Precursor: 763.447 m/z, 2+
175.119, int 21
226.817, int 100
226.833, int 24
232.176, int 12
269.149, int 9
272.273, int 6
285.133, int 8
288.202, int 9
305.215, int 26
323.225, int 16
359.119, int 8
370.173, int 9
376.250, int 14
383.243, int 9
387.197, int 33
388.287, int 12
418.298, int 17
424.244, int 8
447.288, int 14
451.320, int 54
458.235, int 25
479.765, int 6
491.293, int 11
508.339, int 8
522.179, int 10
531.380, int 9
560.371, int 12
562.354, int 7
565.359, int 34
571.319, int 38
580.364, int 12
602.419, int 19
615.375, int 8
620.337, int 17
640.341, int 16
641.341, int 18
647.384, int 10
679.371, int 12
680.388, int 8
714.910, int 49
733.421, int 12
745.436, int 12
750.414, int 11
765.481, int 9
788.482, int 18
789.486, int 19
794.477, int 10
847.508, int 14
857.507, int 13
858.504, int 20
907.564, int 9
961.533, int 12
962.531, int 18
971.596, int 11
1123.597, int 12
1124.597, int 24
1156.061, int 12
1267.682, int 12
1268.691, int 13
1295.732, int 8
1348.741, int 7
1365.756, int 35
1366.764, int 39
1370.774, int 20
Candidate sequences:
* (tmtpro)-WEILDGGK(tmtpro), 90%
PTMs: a TMTpro tag on the N-terminus and a TMTpro tag on K8; Chemical formula: C58[13C]14H114N12[15N]4O19; Calculated mass: 1524.8797 Da; Backbone bonds with an ion: 7 of 7; Neutral mass: 1524.879 Da; Order not shown by the fragments: none
Peak labels:
305.22: cleaved tag
451.32: y1
491.29: b1
508.34: y2
565.36: y3
620.34: b2
680.39: y4
733.42: b3
961.53: b5

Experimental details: The proteins were cleaved with trypsin. Source instrument: Orbitrap Fusion Lumos.